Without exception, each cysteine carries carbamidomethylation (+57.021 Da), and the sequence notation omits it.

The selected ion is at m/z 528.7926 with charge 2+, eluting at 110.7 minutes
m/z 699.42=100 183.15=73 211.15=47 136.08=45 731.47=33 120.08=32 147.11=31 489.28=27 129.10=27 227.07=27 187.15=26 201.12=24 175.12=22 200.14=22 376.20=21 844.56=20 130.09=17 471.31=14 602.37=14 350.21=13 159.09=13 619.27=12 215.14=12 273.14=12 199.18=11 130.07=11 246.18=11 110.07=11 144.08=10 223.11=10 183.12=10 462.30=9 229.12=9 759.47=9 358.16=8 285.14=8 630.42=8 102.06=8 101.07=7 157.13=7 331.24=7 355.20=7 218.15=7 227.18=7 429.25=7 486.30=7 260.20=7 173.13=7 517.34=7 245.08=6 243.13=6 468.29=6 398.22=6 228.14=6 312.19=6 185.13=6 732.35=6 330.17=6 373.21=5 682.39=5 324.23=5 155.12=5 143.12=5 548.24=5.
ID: [Acetyl]-SDLPLLGGSR
Match confidence: high
Modified residues: acetylation on the N-terminus
Calculated monoisotopic mass: 1055.5611 Da
Share of listed intensity explained: 27%
Bonds covered: 6 of 9
Residues whose order the peaks leave open: S1-D2, G7-S9
Fragment annotation:
m/z 699.42=100 [y7] 183.15=73 [?] 211.15=47 [?] 136.08=45 [?] 731.47=33 [?] 120.08=32 [?] 147.11=31 [?] 489.28=27 [y5] 129.10=27 [?] 227.07=27 [b2-H2O] 187.15=26 [?] 201.12=24 [?] 175.12=22 [y1] 200.14=22 [?] 376.20=21 [y4] 844.56=20 [?] 130.09=17 [?] 471.31=14 [?] 602.37=14 [y6] 350.21=13 [y7++] 159.09=13 [?] 619.27=12 [?] 215.14=12 [?] 273.14=12 [?] 199.18=11 [?] 130.07=11 [?] 246.18=11 [?] 110.07=11 [?] 144.08=10 [?] 223.11=10 [?] 183.12=10 [?] 462.30=9 [?] 229.12=9 [?] 759.47=9 [?] 358.16=8 [b3] 285.14=8 [?] 630.42=8 [?] 102.06=8 [a1] 101.07=7 [?] 157.13=7 [?] 331.24=7 [?] 355.20=7 [?] 218.15=7 [?] 227.18=7 [?] 429.25=7 [?] 486.30=7 [?] 260.20=7 [?] 173.13=7 [?] 517.34=7 [?] 245.08=6 [b2] 243.13=6 [?] 468.29=6 [?] 398.22=6 [?] 228.14=6 [int LGG] 312.19=6 [?] 185.13=6 [?] 732.35=6 [?] 330.17=6 [a3] 373.21=5 [?] 682.39=5 [y7-NH3] 324.23=5 [?] 155.12=5 [?] 143.12=5 [?] 548.24=5 [?].
Probably co-isolated: LPLTLSAIVK [z=2] - 147.11 (y1); 211.15 (b2); 246.18 (y2); 324.23 (b3); 517.34 (y5); 630.42 (y6); 731.47 (y7); 844.56 (y8)

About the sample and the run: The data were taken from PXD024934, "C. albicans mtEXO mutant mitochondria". The origin of the sample is Candida albicans. Sample details: material: isolated mitochondria; extract: FASP trypsin digest. Digestion enzyme: trypsin. Instrument: LTQ Orbitrap Elite (fragmentation by HCD).